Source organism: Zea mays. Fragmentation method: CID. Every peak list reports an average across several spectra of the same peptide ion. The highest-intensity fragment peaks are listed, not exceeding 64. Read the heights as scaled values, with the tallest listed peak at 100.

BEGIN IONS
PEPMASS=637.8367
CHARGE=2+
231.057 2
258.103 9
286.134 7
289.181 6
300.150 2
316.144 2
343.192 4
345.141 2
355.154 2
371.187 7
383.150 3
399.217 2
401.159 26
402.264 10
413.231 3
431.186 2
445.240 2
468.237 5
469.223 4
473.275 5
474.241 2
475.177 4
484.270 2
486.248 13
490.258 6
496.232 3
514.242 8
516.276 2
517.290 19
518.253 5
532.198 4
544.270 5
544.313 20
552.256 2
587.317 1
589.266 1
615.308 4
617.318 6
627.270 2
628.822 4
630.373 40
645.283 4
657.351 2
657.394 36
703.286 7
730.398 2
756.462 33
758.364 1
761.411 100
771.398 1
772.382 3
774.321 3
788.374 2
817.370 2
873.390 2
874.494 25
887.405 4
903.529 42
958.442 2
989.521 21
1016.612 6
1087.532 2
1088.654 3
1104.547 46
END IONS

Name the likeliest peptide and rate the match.
- GIDDIMLN[Deamidated]LAAK, very high

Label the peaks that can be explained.
internal DD (231.057), b(3) (286.134), y(3) (289.181), internal N[Deamidated]LA (300.150), internal N[Deamidated]LAA (371.187), b(4)-H2O (383.150), b(4) (401.159), y(4) (402.264), internal LN[Deamidated]LA (413.231), internal DDIM (475.177), a(5) (486.248), b(5)-H2O (496.232), b(5) (514.242), y(5) (517.290), b(6)-H2O (627.270), precursor-H2O^2 (628.822), y(6) (630.373), b(6) (645.283), b(7) (758.364), y(7) (761.411), b(8) (873.390), y(8) (874.494), y(9) (989.521), y(10) (1104.547)

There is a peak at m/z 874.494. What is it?
m/z 874.494, ion y(8), the last 8 residues (IMLNLAAK), charge 1+.